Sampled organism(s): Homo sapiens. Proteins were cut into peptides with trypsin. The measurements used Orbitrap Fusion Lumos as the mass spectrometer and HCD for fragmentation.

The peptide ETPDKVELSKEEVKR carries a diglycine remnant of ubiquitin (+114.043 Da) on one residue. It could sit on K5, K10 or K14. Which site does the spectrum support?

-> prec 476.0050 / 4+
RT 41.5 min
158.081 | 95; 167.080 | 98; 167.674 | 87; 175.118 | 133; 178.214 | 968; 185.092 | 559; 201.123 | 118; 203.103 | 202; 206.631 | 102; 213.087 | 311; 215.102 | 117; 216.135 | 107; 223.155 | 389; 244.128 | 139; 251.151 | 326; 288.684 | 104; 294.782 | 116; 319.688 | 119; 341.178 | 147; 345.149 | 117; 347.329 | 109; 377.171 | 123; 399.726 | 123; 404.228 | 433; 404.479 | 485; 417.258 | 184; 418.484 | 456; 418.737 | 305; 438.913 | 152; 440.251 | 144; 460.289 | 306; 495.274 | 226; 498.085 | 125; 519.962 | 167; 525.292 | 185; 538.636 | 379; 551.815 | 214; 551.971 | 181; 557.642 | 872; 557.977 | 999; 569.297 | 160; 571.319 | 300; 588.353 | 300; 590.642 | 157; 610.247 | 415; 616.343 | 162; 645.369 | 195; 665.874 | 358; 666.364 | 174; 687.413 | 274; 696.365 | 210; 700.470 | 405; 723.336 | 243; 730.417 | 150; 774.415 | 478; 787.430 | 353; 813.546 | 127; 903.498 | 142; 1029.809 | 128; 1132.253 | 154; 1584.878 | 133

Placement on K14 fits y2 at 417.258, y4 at 645.369 and y5 at 774.415; placement on K10 does not. The observation of y7^2 at 495.274, y10^2 at 665.874 and y5 at 774.415 is consistent with K14 and inconsistent with K5. The modified site is K14, giving ETPDKVELSKEEVK[GG]R.

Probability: 99%
Fragment assignments: 175.118 = y1 | 417.258 = y2 | 645.369 = y4 | 774.415 = y5 | 495.274 = y7^2 | 551.815 = y8^2 | 616.343 = y9^2 | 665.874 = y10^2 | 787.430 = y12^2 | 525.292 = y12^3 | 557.642 = y13^3 | 418.484 = y13^4 | 213.087 = b2-H2O | 203.103 = a2 | 440.251 = PDKV internal | 569.297 = PDKVE internal | 418.737 = y13^4 iso1 | 557.977 = y13^3 iso1